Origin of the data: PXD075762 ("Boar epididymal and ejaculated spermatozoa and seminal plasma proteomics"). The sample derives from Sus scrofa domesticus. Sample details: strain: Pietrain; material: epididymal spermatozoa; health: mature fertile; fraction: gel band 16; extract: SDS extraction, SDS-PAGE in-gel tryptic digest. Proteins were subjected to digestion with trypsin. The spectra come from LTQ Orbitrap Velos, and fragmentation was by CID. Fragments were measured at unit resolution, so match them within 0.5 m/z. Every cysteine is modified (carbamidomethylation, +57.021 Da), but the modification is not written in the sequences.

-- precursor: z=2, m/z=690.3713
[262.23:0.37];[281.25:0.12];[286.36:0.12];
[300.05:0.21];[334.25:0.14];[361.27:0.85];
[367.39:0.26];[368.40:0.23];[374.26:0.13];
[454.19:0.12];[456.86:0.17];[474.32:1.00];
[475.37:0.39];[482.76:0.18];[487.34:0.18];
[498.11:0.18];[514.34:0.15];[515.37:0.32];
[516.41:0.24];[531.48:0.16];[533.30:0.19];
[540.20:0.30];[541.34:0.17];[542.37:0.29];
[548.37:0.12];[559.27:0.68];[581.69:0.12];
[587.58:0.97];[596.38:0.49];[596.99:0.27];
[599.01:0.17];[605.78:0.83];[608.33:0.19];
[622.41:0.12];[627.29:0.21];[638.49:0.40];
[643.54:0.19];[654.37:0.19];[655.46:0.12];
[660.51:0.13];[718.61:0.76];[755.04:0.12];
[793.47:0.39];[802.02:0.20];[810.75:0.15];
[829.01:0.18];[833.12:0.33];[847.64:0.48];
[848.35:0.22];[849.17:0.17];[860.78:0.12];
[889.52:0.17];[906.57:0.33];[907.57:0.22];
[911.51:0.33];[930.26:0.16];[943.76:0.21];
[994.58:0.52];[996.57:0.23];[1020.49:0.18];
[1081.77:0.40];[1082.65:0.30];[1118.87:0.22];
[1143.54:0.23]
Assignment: VAQSFEMIIVSR (secure)
Mods: none
Elemental formula: C61H102N16O18S
Share of listed intensity explained: 49%
Backbone bonds with an ion: 9 of 11
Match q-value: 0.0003
Order taken from the database: V1-A2, S11-R12
Fragment ions:
[262.23:0.37] y2;[281.25:0.12] b3-H2O;[286.36:0.12] unassigned;
[300.05:0.21] unassigned;[334.25:0.14] unassigned;[361.27:0.85] y3;
[367.39:0.26] unassigned;[368.40:0.23] unassigned;[374.26:0.13] unassigned;
[454.19:0.12] unassigned;[456.86:0.17] unassigned;[474.32:1.00] y4;
[475.37:0.39] y4+i;[482.76:0.18] unassigned;[487.34:0.18] unassigned;
[498.11:0.18] y8^2;[514.34:0.15] unassigned;[515.37:0.32] b5-H2O;
[516.41:0.24] unassigned;[531.48:0.16] unassigned;[533.30:0.19] b5;
[540.20:0.30] unassigned;[541.34:0.17] unassigned;[542.37:0.29] unassigned;
[548.37:0.12] unassigned;[559.27:0.68] unassigned;[581.69:0.12] unassigned;
[587.58:0.97] y5;[596.38:0.49] unassigned;[596.99:0.27] unassigned;
[599.01:0.17] unassigned;[605.78:0.83] y10^2;[608.33:0.19] unassigned;
[622.41:0.12] unassigned;[627.29:0.21] unassigned;[638.49:0.40] unassigned;
[643.54:0.19] unassigned;[654.37:0.19] unassigned;[655.46:0.12] unassigned;
[660.51:0.13] unassigned;[718.61:0.76] y6;[755.04:0.12] unassigned;
[793.47:0.39] b7;[802.02:0.20] unassigned;[810.75:0.15] unassigned;
[829.01:0.18] unassigned;[833.12:0.33] unassigned;[847.64:0.48] y7;
[848.35:0.22] unassigned;[849.17:0.17] unassigned;[860.78:0.12] unassigned;
[889.52:0.17] b8-NH3;[906.57:0.33] b8;[907.57:0.22] b8+i;
[911.51:0.33] unassigned;[930.26:0.16] unassigned;[943.76:0.21] unassigned;
[994.58:0.52] y8;[996.57:0.23] unassigned;[1020.49:0.18] unassigned;
[1081.77:0.40] y9;[1082.65:0.30] y9+i;[1118.87:0.22] b10;
[1143.54:0.23] unassigned